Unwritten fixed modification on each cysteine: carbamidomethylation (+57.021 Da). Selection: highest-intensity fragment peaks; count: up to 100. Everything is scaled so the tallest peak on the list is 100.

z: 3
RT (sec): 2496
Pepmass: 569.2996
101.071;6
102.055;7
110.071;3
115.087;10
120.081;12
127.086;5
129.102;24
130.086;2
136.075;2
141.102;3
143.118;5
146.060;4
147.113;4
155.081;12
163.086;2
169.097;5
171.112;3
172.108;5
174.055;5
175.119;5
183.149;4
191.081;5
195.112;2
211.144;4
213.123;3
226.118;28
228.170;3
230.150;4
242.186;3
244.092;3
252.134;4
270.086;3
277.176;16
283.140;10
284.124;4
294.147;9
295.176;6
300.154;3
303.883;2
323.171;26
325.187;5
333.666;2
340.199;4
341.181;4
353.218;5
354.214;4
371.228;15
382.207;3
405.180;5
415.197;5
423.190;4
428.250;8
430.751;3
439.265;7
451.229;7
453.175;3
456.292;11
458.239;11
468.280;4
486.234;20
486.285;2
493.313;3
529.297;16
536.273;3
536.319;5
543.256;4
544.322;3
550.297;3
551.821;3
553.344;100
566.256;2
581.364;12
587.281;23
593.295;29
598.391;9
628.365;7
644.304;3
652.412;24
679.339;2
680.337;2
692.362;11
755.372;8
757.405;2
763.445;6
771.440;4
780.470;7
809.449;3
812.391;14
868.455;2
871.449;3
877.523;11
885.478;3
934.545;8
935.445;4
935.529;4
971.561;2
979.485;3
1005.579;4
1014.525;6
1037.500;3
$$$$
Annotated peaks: 147.113 [y1+], 294.147 [y2+], 423.190 [y3+], 536.273 [y4+], 593.295 [y5+], 692.362 [y6+], 935.445 [y8+], 242.186 [b2+], 371.228 [b3+], 468.280 [b4+], 581.364 [b5+], 771.440 [b6+], 885.478 [b7+], 1014.525 [b8+], 129.102 [y1-H2O+], 130.086 [y1-NH3+], 230.150 [y2-CH4SO+], 405.180 [y3-H2O+], 529.297 [y5-CH4SO+], 628.365 [y6-CH4SO+], 757.405 [y7-CH4SO+], 871.449 [y8-CH4SO+], 353.218 [b3-H2O+], 868.455 [b7-NH3+], 102.055 [Imm-E]
Candidates, best first:
- KLEPIW(kyn)NEVGLEM(ox)K (0.90)
Modifications: oxidation to kynurenine on W6 and oxidation on M13
Mass error: +0.8 ppm
Share of listed intensity explained: 25%
Bond coverage: 12 of 13
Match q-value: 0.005

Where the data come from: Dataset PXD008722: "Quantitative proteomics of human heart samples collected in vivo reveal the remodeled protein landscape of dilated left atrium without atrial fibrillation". Source organism: Homo sapiens. The enzyme used for digestion was trypsin. How were the spectra acquired? On Q Exactive, using HCD.